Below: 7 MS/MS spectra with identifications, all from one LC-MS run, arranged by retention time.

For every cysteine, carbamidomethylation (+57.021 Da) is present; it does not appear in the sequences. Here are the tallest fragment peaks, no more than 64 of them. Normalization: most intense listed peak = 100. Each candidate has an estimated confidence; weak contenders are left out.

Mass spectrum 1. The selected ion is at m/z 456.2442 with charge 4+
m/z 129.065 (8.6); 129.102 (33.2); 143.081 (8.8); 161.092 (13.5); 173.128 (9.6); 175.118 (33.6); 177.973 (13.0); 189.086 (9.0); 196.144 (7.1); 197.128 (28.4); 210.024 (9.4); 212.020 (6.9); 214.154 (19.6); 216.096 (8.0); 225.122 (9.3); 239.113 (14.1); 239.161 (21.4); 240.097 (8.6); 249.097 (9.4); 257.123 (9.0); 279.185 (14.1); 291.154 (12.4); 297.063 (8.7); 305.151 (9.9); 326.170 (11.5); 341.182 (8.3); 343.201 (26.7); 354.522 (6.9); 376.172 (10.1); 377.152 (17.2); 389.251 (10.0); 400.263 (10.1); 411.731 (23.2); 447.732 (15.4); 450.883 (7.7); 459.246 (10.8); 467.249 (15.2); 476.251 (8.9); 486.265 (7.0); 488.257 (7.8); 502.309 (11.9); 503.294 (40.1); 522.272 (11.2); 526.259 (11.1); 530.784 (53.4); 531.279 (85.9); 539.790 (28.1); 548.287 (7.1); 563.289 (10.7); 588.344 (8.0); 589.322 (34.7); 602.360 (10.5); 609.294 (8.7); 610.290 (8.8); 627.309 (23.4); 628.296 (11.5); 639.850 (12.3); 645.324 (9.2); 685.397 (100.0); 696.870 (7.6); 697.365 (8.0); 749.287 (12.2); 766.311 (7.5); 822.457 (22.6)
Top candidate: QLTSNTVQQHPSTPKR (high)
Mass error: -0.9 ppm
Identified fragments: 175.118 [y1], 400.263 [y3], 588.344 [y5], 685.397 [y6], 822.457 [y7], 411.731 [y7++], 539.790 [y9++], 589.322 [y10++], 639.850 [y11++], 696.870 [y12++], 343.201 [b3], 645.324 [b6], 467.249 [y8-NH3++], 530.784 [y9-H2O++], 531.279 [y9-NH3++], 225.122 [b2-NH3], 326.170 [b3-NH3], 526.259 [b5-H2O], 627.309 [b6-H2O], 628.296 [b6-NH3], 609.294 [b11-NH3++], 214.154 [a2], 161.092 [int(TS-CO)], 189.086 [int(TS)], 216.096 [int(NT)], 257.123 [int(QQ)], 697.365 [y12++ M+1]

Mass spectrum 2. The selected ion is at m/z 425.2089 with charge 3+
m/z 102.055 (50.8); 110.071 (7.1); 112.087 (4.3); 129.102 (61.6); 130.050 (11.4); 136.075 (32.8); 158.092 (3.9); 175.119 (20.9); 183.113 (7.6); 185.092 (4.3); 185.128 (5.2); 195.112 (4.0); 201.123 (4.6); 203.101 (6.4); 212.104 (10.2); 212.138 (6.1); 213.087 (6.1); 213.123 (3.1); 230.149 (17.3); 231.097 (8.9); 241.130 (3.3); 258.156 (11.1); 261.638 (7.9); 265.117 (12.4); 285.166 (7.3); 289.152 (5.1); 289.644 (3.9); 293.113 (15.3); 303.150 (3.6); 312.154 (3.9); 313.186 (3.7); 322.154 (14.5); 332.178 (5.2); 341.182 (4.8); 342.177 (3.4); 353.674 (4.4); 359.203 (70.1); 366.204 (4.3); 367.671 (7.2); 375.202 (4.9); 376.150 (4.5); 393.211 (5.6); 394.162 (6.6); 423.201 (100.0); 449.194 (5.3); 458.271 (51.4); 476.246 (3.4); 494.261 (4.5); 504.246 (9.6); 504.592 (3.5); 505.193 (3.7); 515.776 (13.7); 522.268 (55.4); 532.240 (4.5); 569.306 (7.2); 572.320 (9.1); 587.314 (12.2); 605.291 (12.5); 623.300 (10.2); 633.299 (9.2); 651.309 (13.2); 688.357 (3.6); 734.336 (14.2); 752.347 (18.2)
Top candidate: TKYETEVTM[Oxidation]R (high)
Mass error: +2.2 ppm
Identified fragments: 175.119 [y1], 322.154 [y2], 423.201 [y3], 212.104 [y3++], 522.268 [y4], 261.638 [y4++], 651.309 [y5], 230.149 [b2], 393.211 [b3], 623.300 [b5], 312.154 [b5++], 752.347 [b6], 158.092 [y1-NH3], 258.156 [y2-CH4SO], 359.203 [y3-CH4SO], 203.101 [y3-H2O++], 458.271 [y4-CH4SO], 587.314 [y5-CH4SO], 633.299 [y5-H2O], 688.357 [y6-CH4SO], 212.138 [b2-H2O], 213.123 [b2-NH3], 375.202 [b3-H2O], 504.246 [b4-H2O], 605.291 [b5-H2O], 303.150 [b5-H2O++], 734.336 [b6-H2O], 367.671 [b6-H2O++], 183.113 [int(VT-H2O)], 201.123 [int(VT)], 213.087 [int(ET-H2O)], 231.097 [int(ET)], 265.117 [int(YE-CO)], 293.113 [int(YE)], 376.150 [int(YET-H2O)], 394.162 [int(YET)], 102.055 [immonium E], 112.087 [immonium R-NH3], 136.075 [immonium Y]

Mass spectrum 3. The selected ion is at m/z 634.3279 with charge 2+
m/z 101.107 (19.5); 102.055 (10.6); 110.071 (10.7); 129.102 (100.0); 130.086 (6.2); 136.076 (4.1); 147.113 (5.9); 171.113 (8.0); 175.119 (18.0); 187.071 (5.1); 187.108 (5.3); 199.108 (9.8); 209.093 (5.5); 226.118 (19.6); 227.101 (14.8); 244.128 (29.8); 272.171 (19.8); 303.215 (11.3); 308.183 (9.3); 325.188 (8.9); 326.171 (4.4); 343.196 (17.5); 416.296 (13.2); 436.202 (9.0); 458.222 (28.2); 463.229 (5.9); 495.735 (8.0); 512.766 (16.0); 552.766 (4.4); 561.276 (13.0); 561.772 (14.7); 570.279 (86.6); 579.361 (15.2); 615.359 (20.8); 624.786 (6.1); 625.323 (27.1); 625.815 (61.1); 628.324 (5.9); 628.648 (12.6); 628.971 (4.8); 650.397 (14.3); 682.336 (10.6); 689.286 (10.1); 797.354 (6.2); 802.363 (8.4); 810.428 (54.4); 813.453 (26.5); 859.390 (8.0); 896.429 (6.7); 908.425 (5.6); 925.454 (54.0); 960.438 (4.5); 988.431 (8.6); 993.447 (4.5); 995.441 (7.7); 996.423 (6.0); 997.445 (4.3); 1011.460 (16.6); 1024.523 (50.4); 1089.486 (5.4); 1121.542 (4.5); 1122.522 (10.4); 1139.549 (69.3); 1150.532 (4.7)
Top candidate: KDVDCAYLRK (high)
Mass error: +1.7 ppm
Identified fragments: 147.113 [y1], 303.215 [y2], 416.296 [y3], 579.361 [y4], 650.397 [y5], 810.428 [y6], 925.454 [y7], 463.229 [y7++], 1024.523 [y8], 512.766 [y8++], 1139.549 [y9], 570.279 [y9++], 244.128 [b2], 343.196 [b3], 458.222 [b4], 689.286 [b6], 1121.542 [b9], 561.276 [b9++], 129.102 [y1-H2O], 130.086 [y1-NH3], 908.425 [y7-NH3], 1122.522 [y9-NH3], 561.772 [y9-NH3++], 226.118 [b2-H2O], 227.101 [b2-NH3], 325.188 [b3-H2O], 326.171 [b3-NH3], 552.766 [b9-NH3++], 101.107 [a1], 625.323 [precursor-H2O++], 625.815 [precursor-NH3++], 136.076 [immonium Y]
Likely interfering peptide: TDRGGDSIGETPTPGASKR (3+), giving 175.119 [y1], 615.359 [y6], 802.363 [b8], 813.453 [y8], 859.390 [b9], 988.431 [b10], 1089.486 [b11]

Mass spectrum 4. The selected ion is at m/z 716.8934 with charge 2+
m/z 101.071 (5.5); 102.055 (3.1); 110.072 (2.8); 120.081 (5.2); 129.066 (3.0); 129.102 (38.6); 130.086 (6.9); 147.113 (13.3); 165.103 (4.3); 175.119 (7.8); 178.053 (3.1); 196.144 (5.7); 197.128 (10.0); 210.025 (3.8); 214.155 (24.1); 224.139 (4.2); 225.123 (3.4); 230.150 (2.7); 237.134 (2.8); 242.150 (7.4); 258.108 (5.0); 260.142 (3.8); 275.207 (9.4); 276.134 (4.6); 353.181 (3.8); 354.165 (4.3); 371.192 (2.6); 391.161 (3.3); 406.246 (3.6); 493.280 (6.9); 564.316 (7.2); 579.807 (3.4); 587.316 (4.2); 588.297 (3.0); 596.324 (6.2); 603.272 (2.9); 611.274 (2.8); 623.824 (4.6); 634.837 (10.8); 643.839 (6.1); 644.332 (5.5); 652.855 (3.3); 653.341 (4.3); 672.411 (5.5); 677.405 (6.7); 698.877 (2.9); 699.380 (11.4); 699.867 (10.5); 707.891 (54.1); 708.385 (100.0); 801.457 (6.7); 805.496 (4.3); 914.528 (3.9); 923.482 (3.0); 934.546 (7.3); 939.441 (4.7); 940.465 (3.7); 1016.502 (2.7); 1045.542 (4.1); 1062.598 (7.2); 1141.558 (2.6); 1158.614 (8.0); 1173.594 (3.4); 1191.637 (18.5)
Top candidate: QIEQEKLASMKK (high)
Mass error: -2.3 ppm
Identified fragments: 147.113 [y1], 275.207 [y2], 406.246 [y3], 493.280 [y4], 564.316 [y5], 677.405 [y6], 805.496 [y7], 934.546 [y8], 1062.598 [y9], 1191.637 [y10], 596.324 [y10++], 242.150 [b2], 371.192 [b3], 643.839 [b11++], 129.102 [y1-H2O], 130.086 [y1-NH3], 587.316 [y10-H2O++], 224.139 [b2-H2O], 225.123 [b2-NH3], 353.181 [b3-H2O], 354.165 [b3-NH3], 611.274 [b5-NH3], 923.482 [b8-NH3], 1141.558 [b10-NH3], 634.837 [b11-H2O++], 101.071 [a1], 214.155 [a2], 707.891 [precursor-H2O++], 708.385 [precursor-NH3++], 258.108 [int(EQ)], 260.142 [int(MK)], 102.055 [immonium E]
Likely interfering peptide: FQDELESGKRPK (2+), giving 276.134 [b2], 391.161 [b3], 672.411 [y6], 801.457 [y7], 1158.614 [y10]

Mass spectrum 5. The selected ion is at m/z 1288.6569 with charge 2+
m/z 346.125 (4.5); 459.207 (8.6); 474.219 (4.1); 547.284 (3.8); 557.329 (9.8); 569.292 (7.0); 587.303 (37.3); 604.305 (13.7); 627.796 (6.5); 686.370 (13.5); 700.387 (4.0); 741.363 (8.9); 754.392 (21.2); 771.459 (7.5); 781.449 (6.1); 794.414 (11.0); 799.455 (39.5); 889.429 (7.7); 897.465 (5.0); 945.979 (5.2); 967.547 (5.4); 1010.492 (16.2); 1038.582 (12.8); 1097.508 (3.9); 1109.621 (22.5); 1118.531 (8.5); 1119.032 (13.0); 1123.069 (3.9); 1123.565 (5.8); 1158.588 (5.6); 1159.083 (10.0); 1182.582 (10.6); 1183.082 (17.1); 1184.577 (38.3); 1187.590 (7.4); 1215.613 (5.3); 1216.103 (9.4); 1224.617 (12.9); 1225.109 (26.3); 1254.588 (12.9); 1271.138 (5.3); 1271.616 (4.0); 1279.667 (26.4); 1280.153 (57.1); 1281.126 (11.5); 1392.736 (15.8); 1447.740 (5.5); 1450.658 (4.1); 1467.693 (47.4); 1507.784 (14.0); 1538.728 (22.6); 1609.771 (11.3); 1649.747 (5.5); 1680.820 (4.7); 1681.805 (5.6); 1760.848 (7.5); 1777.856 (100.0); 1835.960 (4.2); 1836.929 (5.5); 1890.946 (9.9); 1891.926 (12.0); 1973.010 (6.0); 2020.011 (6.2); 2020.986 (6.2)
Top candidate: VIKTDELPAAAPADSAREHGSQAGGK (high)
Mass error: +0.1 ppm
Identified fragments: 547.284 [y6], 604.305 [y7], 741.363 [y8], 1184.577 [y12], 1467.693 [y15], 1538.728 [y16], 1609.771 [y17], 1680.820 [y18], 1777.856 [y19], 889.429 [y19++], 1890.946 [y20], 945.979 [y20++], 1010.492 [y21++], 1118.531 [y23++], 1182.582 [y24++], 557.329 [b5], 686.370 [b6], 799.455 [b7], 967.547 [b9], 1038.582 [b10], 1109.621 [b11], 1392.736 [b14], 1835.960 [b18], 1973.010 [b19], 1123.069 [b22++], 1158.588 [b23++], 1215.613 [b25++], 1450.658 [y15-NH3], 1760.848 [y19-NH3], 781.449 [b7-H2O], 771.459 [a7], 1279.667 [precursor-H2O++], 1280.153 [precursor-NH3++], 346.125 [int(TDE)], 459.207 [int(TDEL)], 474.219 [int(KTDE)], 1119.032 [y23++ M+1], 1123.565 [b22++ M+1], 1159.083 [b23++ M+1], 1183.082 [y24++ M+1]

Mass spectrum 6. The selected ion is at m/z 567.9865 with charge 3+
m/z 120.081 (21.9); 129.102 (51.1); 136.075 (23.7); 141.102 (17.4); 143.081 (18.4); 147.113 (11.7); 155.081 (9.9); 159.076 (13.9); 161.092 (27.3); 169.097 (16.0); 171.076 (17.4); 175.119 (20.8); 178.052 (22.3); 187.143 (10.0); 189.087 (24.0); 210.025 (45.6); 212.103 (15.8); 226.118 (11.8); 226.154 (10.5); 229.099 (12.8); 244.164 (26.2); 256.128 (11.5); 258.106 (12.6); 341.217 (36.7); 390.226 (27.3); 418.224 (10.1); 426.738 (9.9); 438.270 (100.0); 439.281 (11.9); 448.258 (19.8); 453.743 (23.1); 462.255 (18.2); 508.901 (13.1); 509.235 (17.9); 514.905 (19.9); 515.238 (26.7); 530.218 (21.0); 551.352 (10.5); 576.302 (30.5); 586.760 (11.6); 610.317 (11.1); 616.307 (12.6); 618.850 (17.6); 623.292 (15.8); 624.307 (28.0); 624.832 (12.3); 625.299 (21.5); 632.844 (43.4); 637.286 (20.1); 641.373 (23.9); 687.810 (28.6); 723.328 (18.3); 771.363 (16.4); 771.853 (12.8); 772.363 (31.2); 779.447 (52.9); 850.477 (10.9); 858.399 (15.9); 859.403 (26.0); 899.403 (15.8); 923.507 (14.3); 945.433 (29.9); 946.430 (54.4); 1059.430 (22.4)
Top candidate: ERLKNPNAPMLPPPK (high)
Mass error: -1.1 ppm
Identified fragments: 147.113 [y1], 244.164 [y2], 341.217 [y3], 438.270 [y4], 551.352 [y5], 779.447 [y7], 390.226 [y7++], 850.477 [y8], 641.373 [b5], 426.738 [b7++], 923.507 [b8], 462.255 [b8++], 576.302 [b10++], 632.844 [b11++], 129.102 [y1-H2O], 226.154 [y2-H2O], 418.224 [b7-NH3++], 453.743 [b8-NH3++]

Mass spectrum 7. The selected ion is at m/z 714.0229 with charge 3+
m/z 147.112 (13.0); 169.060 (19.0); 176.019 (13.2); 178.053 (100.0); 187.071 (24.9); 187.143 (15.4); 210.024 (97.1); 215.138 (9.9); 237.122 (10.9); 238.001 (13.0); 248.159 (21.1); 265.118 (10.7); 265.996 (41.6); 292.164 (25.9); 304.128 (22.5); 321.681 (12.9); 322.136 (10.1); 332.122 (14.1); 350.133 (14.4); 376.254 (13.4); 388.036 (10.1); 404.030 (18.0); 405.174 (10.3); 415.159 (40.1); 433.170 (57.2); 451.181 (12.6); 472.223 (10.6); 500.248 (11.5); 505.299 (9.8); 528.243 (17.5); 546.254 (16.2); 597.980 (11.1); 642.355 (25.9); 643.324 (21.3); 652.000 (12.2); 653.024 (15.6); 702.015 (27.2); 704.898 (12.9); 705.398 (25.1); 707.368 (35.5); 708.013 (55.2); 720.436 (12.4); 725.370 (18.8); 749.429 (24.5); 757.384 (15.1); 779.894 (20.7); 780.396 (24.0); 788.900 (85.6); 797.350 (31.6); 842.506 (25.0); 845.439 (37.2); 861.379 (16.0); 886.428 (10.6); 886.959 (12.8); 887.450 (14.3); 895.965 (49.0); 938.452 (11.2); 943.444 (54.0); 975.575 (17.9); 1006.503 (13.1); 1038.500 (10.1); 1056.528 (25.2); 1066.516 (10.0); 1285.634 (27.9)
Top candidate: EGYTIYKTQLGEDHEKTK (high)
Mass error: -0.7 ppm
Identified fragments: 147.112 [y1], 248.159 [y2], 376.254 [y3], 505.299 [y4], 642.355 [y5], 321.681 [y5++], 757.384 [y6], 886.428 [y7], 943.444 [y8], 472.223 [y8++], 1056.528 [y9], 1285.634 [y11], 643.324 [y11++], 707.368 [y12++], 788.900 [y13++], 845.439 [y14++], 895.965 [y15++], 652.000 [y16+++], 187.071 [b2], 350.133 [b3], 451.181 [b4], 779.894 [y13-H2O++], 886.959 [y15-H2O++], 887.450 [y15-NH3++], 169.060 [b2-H2O], 332.122 [b3-H2O], 433.170 [b4-H2O], 546.254 [b5-H2O], 938.452 [b8-H2O], 1066.516 [b9-H2O], 322.136 [a3], 708.013 [precursor-H2O+++], 187.143 [int(TI-CO)], 215.138 [int(TI)], 237.122 [int(YT-CO)], 265.118 [int(YT)], 292.164 [int(YK)], 780.396 [y13-H2O++ M+1]

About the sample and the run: The study covers Homo sapiens and Mus musculus. The peptides come from proteins digested with trypsin. What were the spectra measured on? Q Exactive.